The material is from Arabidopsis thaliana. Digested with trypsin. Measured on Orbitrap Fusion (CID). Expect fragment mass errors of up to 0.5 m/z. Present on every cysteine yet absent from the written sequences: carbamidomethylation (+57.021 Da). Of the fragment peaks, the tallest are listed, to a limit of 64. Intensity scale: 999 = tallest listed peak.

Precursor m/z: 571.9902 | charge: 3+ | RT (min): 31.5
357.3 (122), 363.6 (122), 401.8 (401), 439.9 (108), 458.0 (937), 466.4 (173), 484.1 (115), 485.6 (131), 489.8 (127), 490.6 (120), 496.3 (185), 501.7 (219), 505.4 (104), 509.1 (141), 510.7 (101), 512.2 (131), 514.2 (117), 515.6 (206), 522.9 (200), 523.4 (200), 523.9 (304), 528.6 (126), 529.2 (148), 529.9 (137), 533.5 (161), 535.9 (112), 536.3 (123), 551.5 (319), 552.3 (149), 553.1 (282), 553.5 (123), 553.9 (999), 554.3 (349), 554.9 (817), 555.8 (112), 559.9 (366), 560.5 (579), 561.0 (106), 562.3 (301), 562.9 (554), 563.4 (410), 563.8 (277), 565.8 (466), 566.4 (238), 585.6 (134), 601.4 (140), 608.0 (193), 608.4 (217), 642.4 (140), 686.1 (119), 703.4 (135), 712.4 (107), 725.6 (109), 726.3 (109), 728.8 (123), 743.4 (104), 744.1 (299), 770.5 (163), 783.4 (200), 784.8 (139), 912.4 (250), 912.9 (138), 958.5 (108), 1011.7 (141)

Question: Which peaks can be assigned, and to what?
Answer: y_6 = 703.4, y_7 2+ +V = 401.8, y_8 2+ +E = 466.4, y_9 2+ +A = 501.7, y_10 2+ +V = 551.5, y_11 2+ +L = 608.0, y_13 2+ +NK = 728.8, b_7 = 712.4, b_8 +A = 783.4, b_9 +E = 912.4, b_10 +V = 1011.7

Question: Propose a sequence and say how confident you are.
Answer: GAENKLVAEVKNTNVK (firm, 99%)

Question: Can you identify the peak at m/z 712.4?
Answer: The ion at m/z 712.4 is b_7, corresponding to the first 7 residues (GAENKLV), charge 1+.

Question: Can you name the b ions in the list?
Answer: b7, b8, b9 and b10.

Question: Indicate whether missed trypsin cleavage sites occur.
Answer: Count: 2. Location: after K5 and K11.

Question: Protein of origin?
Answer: Uncharacterized protein AT4g11790 (At4g11790, Q9T0E6), residues 126 to 141 (other genes whose proteins hold it: 2).